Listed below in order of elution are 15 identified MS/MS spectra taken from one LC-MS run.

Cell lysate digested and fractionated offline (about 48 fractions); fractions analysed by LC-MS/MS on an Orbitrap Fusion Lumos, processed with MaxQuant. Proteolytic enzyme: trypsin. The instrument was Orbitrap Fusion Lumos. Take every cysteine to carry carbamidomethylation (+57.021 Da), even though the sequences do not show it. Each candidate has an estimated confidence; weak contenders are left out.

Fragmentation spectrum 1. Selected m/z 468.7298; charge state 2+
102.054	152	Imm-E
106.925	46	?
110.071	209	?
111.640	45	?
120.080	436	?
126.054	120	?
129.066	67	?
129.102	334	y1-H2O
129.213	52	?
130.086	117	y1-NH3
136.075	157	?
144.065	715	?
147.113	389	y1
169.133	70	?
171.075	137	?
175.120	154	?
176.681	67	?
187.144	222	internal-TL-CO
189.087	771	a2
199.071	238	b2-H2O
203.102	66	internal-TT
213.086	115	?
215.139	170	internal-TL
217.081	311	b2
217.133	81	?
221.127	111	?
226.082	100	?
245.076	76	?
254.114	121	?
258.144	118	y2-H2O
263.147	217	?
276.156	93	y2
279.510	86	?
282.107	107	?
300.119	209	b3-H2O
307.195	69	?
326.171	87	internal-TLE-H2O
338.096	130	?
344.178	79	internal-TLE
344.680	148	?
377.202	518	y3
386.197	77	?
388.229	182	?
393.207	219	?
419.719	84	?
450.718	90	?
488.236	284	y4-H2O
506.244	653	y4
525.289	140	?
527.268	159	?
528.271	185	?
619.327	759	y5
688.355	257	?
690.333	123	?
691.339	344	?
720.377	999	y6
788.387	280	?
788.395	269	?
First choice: DTTLETEK (firm)
Molecular formula: C38H65N9O18 | Stretches of unproven order: D1-T2

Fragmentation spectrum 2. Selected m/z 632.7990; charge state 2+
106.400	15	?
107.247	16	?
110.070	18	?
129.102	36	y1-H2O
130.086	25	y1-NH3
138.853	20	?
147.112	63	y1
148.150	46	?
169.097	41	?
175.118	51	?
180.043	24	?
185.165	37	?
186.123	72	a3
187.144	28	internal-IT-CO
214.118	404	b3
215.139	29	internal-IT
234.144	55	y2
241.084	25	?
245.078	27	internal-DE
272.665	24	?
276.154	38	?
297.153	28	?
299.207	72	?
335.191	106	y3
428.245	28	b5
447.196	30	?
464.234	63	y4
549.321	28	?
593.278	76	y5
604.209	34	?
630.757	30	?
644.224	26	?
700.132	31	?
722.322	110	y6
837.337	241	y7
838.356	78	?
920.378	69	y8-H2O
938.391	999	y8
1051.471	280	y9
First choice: GGVITDEEETSK (firm)
Molecular formula: C51H85N13O24 | Stretches of unproven order: G1-V3

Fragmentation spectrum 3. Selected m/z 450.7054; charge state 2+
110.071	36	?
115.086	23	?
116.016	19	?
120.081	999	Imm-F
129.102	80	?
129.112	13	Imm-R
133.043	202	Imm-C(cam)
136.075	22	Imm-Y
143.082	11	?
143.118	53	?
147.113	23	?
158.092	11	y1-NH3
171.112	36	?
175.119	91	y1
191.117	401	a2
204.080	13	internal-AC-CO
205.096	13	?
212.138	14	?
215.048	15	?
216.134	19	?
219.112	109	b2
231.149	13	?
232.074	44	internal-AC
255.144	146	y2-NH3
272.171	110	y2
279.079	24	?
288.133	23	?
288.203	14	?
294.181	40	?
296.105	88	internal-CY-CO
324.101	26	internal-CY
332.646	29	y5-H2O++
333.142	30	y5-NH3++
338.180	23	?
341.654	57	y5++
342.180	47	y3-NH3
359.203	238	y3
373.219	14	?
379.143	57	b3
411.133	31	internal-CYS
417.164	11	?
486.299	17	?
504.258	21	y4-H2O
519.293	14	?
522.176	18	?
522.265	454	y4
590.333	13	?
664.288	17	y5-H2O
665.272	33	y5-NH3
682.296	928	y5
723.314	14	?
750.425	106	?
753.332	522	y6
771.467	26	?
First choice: FACYSPR (firm)
Molecular formula: C40H57N11O11S | Stretches of unproven order: none

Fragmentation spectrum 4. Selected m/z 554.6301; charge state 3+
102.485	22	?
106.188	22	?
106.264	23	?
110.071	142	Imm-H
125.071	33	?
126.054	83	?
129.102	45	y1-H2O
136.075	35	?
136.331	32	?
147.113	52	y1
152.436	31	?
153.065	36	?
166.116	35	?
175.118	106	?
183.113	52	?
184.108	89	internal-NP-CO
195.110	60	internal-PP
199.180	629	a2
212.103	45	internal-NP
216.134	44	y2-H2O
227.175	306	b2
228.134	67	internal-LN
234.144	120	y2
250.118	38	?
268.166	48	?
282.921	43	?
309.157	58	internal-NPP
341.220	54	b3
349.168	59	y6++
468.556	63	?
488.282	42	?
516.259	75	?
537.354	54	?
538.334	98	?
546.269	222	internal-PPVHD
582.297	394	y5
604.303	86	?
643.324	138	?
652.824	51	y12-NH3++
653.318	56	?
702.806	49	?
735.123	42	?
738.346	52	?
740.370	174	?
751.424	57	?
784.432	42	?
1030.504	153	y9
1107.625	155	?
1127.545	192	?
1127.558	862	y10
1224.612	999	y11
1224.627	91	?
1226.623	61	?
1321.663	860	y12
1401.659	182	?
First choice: LLNPPPPVHDPNHSK (firm)
Molecular formula: C75H116N22O21 | Stretches of unproven order: P7-H9, P11-H13

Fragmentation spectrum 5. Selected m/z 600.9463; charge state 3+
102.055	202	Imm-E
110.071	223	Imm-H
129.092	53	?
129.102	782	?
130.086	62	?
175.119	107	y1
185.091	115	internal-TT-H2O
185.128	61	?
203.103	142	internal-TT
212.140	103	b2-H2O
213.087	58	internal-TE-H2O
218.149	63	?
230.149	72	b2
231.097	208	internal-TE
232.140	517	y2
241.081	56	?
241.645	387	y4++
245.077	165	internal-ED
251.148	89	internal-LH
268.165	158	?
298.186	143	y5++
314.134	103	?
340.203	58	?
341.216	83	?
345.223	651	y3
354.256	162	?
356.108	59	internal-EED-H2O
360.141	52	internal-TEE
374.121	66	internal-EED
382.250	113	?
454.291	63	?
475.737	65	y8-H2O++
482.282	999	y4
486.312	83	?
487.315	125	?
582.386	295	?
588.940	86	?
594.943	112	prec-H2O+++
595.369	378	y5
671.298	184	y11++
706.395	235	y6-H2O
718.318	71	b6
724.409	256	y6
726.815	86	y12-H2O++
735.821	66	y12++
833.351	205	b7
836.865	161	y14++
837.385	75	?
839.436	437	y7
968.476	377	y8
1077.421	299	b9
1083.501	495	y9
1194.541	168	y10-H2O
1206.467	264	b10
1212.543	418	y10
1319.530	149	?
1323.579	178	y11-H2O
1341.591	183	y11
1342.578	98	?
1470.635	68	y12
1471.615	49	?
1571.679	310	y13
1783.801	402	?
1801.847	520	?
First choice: KTTEEEDEDELHIGR (firm)
Molecular formula: C73H117N21O32 | Stretches of unproven order: none

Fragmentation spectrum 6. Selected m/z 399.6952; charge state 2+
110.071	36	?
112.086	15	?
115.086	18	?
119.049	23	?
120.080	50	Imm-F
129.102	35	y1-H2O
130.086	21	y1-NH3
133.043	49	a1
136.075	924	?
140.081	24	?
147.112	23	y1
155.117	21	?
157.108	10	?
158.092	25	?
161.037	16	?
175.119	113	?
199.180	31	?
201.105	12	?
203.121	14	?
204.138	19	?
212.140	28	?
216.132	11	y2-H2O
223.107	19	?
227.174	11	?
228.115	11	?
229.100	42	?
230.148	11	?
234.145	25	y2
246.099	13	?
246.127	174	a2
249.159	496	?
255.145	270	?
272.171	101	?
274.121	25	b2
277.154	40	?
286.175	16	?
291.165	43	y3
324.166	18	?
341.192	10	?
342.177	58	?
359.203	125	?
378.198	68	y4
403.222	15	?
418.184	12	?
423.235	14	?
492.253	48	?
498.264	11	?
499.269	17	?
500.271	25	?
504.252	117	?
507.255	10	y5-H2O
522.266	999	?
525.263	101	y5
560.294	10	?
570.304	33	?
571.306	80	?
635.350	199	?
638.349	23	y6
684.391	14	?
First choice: CLFSGSK (good)
Molecular formula: C34H55N9O11S | Stretches of unproven order: none

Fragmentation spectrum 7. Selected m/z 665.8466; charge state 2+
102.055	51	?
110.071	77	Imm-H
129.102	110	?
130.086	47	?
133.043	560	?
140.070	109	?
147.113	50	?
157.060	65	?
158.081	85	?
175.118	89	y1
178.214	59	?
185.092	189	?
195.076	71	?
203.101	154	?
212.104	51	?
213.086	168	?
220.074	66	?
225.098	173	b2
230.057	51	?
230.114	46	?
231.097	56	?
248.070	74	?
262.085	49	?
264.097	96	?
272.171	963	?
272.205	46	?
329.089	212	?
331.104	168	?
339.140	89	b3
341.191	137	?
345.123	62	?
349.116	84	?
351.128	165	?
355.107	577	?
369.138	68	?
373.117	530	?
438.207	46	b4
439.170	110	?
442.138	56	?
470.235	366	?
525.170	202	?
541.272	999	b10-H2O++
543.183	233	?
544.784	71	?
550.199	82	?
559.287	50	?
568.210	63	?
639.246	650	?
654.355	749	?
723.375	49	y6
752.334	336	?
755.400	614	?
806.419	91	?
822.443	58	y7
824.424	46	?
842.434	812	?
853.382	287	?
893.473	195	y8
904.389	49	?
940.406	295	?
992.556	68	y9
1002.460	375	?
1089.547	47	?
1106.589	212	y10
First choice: SHNVAVYSIQGR (firm)
Molecular formula: C57H91N19O18 | Stretches of unproven order: S1-H2, Y7-G11

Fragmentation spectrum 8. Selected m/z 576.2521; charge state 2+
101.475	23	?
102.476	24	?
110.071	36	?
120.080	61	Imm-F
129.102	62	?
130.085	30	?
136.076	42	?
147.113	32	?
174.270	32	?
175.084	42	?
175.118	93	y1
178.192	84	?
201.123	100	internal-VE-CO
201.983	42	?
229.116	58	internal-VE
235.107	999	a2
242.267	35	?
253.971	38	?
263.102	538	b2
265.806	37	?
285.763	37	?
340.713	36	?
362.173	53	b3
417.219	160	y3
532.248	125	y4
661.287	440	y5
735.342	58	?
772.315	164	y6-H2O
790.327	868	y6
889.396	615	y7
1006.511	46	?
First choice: DFVEEDNQR (firm)
Molecular formula: C47H70N14O20 | Stretches of unproven order: D1-F2, N7-Q8

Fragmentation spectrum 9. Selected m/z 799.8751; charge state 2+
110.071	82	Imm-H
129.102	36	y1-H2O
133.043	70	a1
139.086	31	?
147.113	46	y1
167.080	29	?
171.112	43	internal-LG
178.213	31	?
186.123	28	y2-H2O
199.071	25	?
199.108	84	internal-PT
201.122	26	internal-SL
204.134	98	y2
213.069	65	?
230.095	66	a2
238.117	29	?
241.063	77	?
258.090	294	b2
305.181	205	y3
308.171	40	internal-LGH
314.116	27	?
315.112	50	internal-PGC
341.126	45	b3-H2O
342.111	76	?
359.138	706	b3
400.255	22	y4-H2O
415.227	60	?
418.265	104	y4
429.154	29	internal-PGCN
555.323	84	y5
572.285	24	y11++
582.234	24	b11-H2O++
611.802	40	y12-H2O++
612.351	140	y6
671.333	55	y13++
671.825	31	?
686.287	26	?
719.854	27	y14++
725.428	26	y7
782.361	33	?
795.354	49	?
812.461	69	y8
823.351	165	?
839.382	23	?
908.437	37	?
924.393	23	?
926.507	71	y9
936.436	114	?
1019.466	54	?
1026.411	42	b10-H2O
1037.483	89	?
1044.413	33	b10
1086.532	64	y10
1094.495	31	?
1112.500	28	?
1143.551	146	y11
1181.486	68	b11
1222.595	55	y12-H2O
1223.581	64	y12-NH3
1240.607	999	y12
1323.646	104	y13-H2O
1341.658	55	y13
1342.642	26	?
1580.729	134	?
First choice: CPTPGCNSLGHLTGK (firm)
Molecular formula: C65H107N21O22S2 | Stretches of unproven order: none

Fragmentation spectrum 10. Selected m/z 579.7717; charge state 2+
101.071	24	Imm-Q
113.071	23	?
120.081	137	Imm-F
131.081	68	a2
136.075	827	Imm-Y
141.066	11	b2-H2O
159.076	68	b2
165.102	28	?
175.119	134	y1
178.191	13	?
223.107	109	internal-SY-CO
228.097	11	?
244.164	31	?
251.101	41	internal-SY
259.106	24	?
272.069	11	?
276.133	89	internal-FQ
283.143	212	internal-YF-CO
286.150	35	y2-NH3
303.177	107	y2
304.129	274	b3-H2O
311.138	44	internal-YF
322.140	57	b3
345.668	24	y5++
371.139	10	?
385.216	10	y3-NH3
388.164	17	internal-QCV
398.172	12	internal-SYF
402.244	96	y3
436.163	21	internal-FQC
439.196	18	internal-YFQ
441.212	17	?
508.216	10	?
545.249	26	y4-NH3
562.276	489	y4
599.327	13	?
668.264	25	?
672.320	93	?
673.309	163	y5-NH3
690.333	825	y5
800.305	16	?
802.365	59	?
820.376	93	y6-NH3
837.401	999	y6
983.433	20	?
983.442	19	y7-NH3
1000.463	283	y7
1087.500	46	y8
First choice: ASYFQCVQR (firm)
Molecular formula: C50H75N15O15S | Stretches of unproven order: none

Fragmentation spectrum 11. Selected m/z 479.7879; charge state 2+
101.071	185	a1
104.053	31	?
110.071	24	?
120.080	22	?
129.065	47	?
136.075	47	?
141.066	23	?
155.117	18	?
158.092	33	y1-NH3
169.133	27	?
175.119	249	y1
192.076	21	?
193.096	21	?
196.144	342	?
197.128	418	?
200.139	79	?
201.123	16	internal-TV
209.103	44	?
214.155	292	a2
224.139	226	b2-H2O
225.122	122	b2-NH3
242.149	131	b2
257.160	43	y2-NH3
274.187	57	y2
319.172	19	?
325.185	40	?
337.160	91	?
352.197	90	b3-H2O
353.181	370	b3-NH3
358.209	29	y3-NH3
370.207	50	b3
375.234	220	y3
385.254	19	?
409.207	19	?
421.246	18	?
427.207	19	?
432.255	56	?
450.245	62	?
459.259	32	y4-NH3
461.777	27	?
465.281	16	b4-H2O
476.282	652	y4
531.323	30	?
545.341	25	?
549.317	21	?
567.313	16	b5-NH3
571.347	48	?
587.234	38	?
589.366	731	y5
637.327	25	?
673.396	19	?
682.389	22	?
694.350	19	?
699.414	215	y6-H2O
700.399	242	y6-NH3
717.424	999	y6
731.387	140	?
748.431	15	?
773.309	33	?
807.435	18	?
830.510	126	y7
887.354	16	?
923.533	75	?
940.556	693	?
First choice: QLQLTTVR (firm)
Molecular formula: C41H75N13O13 | Stretches of unproven order: none

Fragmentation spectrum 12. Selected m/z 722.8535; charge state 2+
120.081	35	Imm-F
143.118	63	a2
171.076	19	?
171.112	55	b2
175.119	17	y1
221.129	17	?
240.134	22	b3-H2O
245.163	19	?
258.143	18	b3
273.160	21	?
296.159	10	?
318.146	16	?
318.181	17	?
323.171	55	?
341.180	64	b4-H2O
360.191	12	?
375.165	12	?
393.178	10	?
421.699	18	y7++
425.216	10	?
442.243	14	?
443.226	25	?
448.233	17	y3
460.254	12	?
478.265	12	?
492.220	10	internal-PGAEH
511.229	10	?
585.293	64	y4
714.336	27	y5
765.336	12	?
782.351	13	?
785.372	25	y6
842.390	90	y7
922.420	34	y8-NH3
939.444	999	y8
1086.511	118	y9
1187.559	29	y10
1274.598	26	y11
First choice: GLSTFPGAEHCLR (firm)
Molecular formula: C62H97N19O19S | Stretches of unproven order: G1-L2, C11-L12

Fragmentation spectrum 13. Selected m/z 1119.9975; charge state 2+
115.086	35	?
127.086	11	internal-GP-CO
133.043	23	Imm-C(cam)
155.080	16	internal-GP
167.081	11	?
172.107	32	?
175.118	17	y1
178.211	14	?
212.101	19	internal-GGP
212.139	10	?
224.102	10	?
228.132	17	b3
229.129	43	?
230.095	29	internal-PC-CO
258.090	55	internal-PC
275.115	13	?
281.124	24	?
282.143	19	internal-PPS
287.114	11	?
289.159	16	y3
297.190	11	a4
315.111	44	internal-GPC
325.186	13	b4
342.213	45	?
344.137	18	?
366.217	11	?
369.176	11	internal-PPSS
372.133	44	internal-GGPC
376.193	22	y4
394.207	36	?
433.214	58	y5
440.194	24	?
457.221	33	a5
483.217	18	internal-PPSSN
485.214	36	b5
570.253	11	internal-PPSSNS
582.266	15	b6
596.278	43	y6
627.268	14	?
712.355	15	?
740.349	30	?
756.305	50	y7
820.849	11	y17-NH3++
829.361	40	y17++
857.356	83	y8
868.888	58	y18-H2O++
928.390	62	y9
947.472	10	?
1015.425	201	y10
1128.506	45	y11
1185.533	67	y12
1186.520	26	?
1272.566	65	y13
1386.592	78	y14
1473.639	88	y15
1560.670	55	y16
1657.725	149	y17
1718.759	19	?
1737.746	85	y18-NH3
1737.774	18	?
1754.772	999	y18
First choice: LGGPCPPSSNSGISATCYGSGGR (firm)
Molecular formula: C90H143N29O34S2 | Stretches of unproven order: L1-G3

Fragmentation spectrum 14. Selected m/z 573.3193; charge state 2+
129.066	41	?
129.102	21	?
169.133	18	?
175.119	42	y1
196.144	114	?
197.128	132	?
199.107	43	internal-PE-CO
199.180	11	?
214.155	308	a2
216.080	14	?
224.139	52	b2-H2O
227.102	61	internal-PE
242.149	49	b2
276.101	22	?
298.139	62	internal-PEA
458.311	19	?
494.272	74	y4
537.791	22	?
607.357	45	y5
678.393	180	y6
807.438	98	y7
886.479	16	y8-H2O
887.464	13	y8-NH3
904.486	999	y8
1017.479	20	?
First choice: QIPEALGYVR (firm)
Molecular formula: C52H84N14O15 | Stretches of unproven order: Q1-I2, G7-V9

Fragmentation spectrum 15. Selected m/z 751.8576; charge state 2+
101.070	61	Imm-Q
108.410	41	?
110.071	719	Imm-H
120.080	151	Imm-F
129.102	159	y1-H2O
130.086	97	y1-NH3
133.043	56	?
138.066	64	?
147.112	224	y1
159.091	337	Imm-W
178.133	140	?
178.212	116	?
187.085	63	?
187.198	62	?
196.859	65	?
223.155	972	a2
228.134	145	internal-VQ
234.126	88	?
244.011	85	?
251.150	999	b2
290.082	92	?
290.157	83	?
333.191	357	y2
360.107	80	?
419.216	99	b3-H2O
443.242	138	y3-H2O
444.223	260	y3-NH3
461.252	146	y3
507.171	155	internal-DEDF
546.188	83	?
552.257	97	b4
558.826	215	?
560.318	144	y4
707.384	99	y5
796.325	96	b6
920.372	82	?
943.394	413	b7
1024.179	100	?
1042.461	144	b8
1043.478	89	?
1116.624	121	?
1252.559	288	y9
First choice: HLWDEDFVQWK (firm)
Molecular formula: C72H95N17O19 | Stretches of unproven order: H1-L2, W3-D4, E5-D6